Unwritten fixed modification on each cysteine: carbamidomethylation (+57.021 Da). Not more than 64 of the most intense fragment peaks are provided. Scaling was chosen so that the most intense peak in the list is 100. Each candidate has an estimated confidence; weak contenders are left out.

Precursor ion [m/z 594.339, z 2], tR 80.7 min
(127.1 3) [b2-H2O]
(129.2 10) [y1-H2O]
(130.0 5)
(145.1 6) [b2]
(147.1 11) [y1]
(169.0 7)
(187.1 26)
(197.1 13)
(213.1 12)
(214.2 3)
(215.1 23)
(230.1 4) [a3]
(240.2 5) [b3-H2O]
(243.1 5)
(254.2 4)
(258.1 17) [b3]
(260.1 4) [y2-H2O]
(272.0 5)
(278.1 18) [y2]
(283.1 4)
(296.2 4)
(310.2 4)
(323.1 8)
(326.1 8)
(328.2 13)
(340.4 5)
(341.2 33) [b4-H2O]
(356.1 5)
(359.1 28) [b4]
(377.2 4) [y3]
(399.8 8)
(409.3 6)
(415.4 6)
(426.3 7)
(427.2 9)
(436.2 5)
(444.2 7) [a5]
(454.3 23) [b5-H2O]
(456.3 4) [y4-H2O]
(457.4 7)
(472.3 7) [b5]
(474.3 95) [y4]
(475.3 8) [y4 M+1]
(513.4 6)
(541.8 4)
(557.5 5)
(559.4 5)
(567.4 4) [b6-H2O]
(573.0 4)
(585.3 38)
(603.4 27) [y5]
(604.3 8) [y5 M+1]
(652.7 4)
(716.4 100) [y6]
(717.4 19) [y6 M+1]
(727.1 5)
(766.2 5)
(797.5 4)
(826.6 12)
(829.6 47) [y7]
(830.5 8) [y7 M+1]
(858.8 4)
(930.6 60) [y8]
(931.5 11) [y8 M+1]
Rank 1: SGITLLEPVMK
Est. probability: 99%
Other contenders: nothing close
PTMs: none
Elemental formula: C53H94N12O16S
Explained intensity: 66%
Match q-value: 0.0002

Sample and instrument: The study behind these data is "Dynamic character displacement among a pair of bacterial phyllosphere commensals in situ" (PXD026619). The study covers Rhizobium sp. Leaf68 and Sphingomonas sp. Leaf257. The proteins underwent trypsin digestion. Instrument: Orbitrap Fusion; fragmentation: HCD. The fragment scans are low resolution (about ±0.5 m/z).